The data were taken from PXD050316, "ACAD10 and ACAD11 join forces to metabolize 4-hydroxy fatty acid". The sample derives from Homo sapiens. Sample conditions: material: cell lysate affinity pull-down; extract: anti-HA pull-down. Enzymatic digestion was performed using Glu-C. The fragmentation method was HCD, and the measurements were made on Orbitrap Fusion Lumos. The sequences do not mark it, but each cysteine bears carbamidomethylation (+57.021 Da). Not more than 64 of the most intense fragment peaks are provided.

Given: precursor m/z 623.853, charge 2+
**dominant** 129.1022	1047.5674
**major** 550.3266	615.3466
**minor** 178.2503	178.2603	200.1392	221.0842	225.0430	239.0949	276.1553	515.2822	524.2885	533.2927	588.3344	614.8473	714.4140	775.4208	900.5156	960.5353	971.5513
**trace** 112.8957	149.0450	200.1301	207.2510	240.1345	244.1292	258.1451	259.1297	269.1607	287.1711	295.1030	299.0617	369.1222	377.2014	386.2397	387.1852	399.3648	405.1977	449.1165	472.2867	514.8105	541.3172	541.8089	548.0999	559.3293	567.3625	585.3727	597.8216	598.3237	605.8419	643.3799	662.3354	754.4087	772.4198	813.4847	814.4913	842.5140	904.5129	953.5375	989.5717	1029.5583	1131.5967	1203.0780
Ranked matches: {"AKSGKLEKEKE": "secure, 99%"}
Mods: none | Intensity explained: 59% | Cleavages seen: 9 of 10 | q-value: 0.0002 | Taxon: Homo sapiens | Neutral mass: 1245.691 Da | Order taken from the database: G4-K5
Annotated peaks: 200.1392 -> b2+ | 258.1451 -> y2-H2O+ | 259.1297 -> y2-NH3+ | 269.1607 -> b3-H2O+ | 276.1553 -> y2+ | 287.1711 -> b3+ | 386.2397 -> int. KEK | 387.1852 -> y3-H2O+ | 405.1977 -> y3+ | 472.2867 -> b5+ | 515.2822 -> y4-H2O+ | 524.2885 -> y9++ | 533.2927 -> y4+ | 541.3172 -> b10-H2O++ | 541.8089 -> b10-NH3++ | 550.3266 -> b10++ | 567.3625 -> b6-H2O+ | 585.3727 -> b6+ | 588.3344 -> y10++ | 614.8473 -> prec-H2O++ | 615.3466 -> prec-H2O++ iso1 | 662.3354 -> y5+ | 714.4140 -> b7+ | 775.4208 -> y6+ | 842.5140 -> b8+ | 953.5375 -> b9-H2O+ | 960.5353 -> y8+ | 971.5513 -> b9+ | 1029.5583 -> y9-H2O+ | 1047.5674 -> y9+